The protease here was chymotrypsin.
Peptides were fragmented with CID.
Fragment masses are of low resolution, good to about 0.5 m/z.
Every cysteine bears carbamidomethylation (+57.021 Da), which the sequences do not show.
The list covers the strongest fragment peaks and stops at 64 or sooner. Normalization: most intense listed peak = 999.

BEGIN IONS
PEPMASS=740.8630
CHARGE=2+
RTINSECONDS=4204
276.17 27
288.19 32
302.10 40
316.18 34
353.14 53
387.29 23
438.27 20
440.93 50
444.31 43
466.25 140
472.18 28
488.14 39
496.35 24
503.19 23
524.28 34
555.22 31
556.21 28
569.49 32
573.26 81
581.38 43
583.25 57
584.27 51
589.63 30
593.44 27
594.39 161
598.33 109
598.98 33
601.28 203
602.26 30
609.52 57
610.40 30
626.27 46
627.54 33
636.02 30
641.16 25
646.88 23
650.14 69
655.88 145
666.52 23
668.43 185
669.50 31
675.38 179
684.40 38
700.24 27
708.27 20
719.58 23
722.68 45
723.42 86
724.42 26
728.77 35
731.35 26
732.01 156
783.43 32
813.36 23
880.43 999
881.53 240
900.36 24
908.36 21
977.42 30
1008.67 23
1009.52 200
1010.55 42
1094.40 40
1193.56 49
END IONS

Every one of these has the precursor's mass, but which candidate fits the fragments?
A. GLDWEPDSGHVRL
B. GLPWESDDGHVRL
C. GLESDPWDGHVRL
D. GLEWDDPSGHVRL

Answer: A, GLDWEPDSGHVRL. Matched fragment ions of the b and y series: 18 for A, 10 for B, 10 for C and 14 for D.

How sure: 0.99
Peak annotations: 880.43 y8, 881.53 y8 iso1, 601.28 b5, 1009.52 y9, 668.43 y6, 675.38 b12++, 732.01 precursor-H2O++, 655.88 y11++, 598.33 y10++, 573.26 a5, 583.25 b5-H2O, 1193.56 b11, 581.38 y5, 444.31 a4, 1010.55 y9 iso1, 1094.40 b10, 524.28 y4, 288.19 y2, 783.43 y7, 669.50 y6 iso1, 602.26 b5 iso1, 472.18 b4, 900.36 b8, 387.29 y3, 813.36 b7